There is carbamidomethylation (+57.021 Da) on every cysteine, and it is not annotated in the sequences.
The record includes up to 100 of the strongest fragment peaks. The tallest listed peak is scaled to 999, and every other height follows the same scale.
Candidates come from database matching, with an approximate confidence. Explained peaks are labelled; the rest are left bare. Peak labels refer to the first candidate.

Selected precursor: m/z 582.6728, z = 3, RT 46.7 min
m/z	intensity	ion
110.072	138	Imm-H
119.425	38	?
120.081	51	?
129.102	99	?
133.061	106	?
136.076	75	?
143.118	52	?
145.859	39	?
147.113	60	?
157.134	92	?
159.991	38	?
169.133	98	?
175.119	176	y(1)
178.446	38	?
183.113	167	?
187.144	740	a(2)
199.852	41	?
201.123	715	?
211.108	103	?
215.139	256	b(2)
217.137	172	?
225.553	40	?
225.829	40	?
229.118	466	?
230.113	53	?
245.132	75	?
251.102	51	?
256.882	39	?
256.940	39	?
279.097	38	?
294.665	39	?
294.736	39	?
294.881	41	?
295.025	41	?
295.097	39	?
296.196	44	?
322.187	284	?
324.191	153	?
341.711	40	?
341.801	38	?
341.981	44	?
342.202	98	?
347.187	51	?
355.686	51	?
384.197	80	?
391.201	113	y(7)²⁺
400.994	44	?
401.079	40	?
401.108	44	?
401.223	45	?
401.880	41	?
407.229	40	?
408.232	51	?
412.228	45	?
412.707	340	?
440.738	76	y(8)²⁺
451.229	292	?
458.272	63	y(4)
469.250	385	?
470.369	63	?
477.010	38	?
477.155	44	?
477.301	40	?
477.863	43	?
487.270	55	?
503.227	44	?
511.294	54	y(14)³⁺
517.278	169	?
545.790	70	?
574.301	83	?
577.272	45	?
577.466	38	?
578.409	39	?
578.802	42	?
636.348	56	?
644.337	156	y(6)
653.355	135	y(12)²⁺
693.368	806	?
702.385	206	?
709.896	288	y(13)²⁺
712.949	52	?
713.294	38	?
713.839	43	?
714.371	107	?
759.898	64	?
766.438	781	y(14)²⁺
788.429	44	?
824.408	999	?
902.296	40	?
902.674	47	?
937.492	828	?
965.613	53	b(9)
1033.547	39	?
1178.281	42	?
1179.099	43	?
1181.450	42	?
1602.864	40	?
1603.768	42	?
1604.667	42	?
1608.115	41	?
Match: TILITRPAVHGEVSPR
How sure: 0.99
Modifications: none
Error: +1.0 ppm
Explained intensity: 24%
From protein: DRIM (Down-regulated in metastasis)-like proteins (A0A0F7SH24)

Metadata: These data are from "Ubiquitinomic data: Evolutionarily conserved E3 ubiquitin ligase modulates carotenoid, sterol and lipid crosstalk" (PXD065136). Material from Phaffia rhodozyma was analysed. enzyme=trypsin. Mass spectrometer: Q Exactive HF-X. Fragmentation method: HCD.